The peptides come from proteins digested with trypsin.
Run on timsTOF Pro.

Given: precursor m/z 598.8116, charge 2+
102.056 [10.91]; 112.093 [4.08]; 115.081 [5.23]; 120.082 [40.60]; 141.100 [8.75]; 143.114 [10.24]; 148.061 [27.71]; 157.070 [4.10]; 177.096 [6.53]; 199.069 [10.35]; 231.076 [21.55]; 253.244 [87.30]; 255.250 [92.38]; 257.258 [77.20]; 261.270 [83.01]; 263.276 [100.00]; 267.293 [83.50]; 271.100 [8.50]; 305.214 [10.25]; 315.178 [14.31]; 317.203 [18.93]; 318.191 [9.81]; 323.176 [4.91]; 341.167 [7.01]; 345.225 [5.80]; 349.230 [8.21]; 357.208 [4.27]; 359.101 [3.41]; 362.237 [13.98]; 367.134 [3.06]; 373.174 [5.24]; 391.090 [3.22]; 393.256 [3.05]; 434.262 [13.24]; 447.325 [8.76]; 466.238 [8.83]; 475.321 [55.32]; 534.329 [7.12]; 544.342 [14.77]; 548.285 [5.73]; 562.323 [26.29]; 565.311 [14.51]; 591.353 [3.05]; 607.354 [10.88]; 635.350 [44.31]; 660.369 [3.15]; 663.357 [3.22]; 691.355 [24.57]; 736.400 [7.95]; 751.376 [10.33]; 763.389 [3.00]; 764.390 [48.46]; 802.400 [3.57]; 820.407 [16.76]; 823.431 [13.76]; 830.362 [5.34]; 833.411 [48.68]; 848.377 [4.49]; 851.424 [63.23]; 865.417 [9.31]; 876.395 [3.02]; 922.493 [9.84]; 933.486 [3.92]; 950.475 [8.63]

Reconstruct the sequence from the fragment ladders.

The precursor, m/z 598.8116 with charge state 2+, has neutral mass 1195.609 Da.

b series, N-terminal end first, starting from the mass of a proton (1.007):
b1 362.237: +361.230 = G with the terminal +304.21
b2 475.321: +113.084 = L/I
b3 635.350: +160.029 = C(+57.02)
b4 764.390: +129.040 = E
b5 851.424: +87.034 = S
b6 950.475: +99.051 = V
From the final b ion to the whole peptide (MH+ minus water): 228.13 = possibly D + L/I, or E + V (order not shown)

Together the steps give (+304.21)-GLC(+57.02)ESV{228.13}, with each open stretch written as its mass. Leu and Ile weigh the same, so both are written L.

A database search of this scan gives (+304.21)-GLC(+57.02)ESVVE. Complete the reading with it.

VE accounts for the 228.13 gap (calc. 228.111).
The whole peptide comes to 1195.608 Da, against 1195.609 measured.

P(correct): 0.99
Fragment ions: immonium E at 102.056; y1 at 148.061; whole tag at 305.214; b1 at 362.237; a2 at 447.325; b2 at 475.321; a3 at 607.354; b3 at 635.350; a4 at 736.400; b4 at 764.390; a5 at 823.431; b5-H2O at 833.411; b5 at 851.424; a6 at 922.493; b6 at 950.475